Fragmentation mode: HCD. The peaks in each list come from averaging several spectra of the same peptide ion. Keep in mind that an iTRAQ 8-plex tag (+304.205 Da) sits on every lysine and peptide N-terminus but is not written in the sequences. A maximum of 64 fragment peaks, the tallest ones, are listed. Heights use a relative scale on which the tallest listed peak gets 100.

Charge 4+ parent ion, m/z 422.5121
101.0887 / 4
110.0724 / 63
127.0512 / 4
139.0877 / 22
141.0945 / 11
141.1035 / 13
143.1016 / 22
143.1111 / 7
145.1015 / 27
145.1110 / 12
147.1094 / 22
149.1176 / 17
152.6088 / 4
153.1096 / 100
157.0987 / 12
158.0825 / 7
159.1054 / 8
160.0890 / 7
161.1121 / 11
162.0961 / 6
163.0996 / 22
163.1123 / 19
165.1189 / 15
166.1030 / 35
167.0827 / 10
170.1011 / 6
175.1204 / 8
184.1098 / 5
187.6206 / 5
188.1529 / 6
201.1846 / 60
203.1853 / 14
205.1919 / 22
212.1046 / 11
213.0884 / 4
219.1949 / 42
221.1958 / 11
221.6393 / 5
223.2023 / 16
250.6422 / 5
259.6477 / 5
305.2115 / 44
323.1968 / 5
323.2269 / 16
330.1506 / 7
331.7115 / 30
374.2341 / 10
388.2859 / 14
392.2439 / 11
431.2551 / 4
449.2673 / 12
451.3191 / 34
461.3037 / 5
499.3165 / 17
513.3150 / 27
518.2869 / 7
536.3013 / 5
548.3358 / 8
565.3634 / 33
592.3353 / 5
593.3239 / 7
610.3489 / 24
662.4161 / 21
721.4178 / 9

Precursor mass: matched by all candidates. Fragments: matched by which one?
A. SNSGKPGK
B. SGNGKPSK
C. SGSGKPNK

C, that is, SGSGKPNK. Matched b and y ions: 3 for A, 3 for B and 9 for C.

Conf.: 99%
Ion assignments:
* 451.32 = y1
* 565.36 = y2
* 662.42 = y3
* 331.71 = y3^2+
* 392.24 = b1
* 449.27 = b2
* 536.30 = b3
* 593.32 = b4
* 513.32 = b5^2+
* 548.34 = y2-NH3
* 323.20 = y3-NH3^2+
* 431.26 = b2-H2O
* 518.29 = b3-H2O
* 610.35 = b7-NH3^2+
* 305.21 = cleaved tag